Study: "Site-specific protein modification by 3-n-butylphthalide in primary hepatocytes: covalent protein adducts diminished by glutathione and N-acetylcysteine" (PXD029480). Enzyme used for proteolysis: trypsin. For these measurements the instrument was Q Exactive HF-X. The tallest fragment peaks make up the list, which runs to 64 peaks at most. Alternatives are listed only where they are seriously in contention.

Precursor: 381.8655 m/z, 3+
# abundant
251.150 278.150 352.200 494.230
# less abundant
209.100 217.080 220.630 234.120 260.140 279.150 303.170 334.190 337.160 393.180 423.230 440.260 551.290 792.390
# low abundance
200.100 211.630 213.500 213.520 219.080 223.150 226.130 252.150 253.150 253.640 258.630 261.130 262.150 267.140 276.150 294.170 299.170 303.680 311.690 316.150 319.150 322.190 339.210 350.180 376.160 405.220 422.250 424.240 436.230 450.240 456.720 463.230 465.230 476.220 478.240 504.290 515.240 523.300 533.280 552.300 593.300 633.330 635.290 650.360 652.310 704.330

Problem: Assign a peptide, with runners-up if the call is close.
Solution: {"TLHAQVTDMK": "very strong, 99%"}

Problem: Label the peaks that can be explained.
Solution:
217.08: int(TD)
251.15: int(LH)
260.14: y2-H2O
261.13: y2-NH3
267.14: b5-H2O++
276.15: b5++
278.15: y2
299.17: int(AQV)
316.15: int(VTD)
334.19: b3-H2O
337.16: int(HAQ)
352.20: b3
376.16: y3-NH3
393.18: y3
405.22: b4-H2O
423.23: b4
436.23: int(HAQV)
456.72: y8-NH3++
465.23: y8++
476.22: y4-H2O
494.23: y4
523.30: a5
533.28: b5-H2O
551.29: b5
593.30: y5
633.33: b6-NH3
650.36: b6
704.33: y6-NH3
792.39: y7

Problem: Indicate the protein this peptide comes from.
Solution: Myosin-9 (Myh9, Q62812), residues 1362 to 1371.

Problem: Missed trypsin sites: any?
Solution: Zero missed sites.

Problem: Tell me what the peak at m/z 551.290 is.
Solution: The ion observed at m/z 551.290 is b5. It represents the first 5 residues (TLHAQ), charge 1+.